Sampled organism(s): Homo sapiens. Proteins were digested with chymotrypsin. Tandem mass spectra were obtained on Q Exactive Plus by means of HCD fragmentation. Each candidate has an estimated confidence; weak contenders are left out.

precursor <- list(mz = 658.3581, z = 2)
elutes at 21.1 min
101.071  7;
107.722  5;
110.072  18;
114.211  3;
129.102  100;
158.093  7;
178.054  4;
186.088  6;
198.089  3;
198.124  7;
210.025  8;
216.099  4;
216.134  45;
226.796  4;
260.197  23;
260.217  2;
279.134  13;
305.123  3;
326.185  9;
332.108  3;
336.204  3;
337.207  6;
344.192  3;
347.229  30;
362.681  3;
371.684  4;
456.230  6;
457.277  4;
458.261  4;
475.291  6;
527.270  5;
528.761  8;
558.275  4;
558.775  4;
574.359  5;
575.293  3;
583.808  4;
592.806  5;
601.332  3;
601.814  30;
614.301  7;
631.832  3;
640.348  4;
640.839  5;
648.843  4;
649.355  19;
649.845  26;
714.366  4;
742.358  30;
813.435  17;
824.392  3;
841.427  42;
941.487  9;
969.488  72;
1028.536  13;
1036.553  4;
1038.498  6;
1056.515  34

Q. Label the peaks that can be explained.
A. 101.07: Q immonium | 158.09: a2 | 186.09: b2 | 198.09: int SQ-H2O | 198.12: int SK-H2O | 216.10: int SQ | 216.13: int SK | 260.20: y2 | 326.19: int QSK-H2O | 344.19: int QSK | 347.23: y3 | 362.68: b7-H2O++ | 371.68: b7++ | 456.23: b4 | 457.28: y4-H2O | 458.26: y4-NH3 | 475.29: y4 | 527.27: b5 | 528.76: b10++ | 574.36: y5 | 583.81: b11-H2O++ | 592.81: b11++ | 601.33: y11++ | 614.30: b6 | 649.36: precursor-H2O++ | 649.85: precursor-NH3++ | 714.37: a7 | 742.36: b7 | 813.44: a8 | 824.39: b8-NH3 | 841.43: b8 | 941.49: a9 | 969.49: b9 | 1038.50: b10-H2O | 1056.52: b10

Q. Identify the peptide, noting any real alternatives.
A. NANRASQVQSKL 99%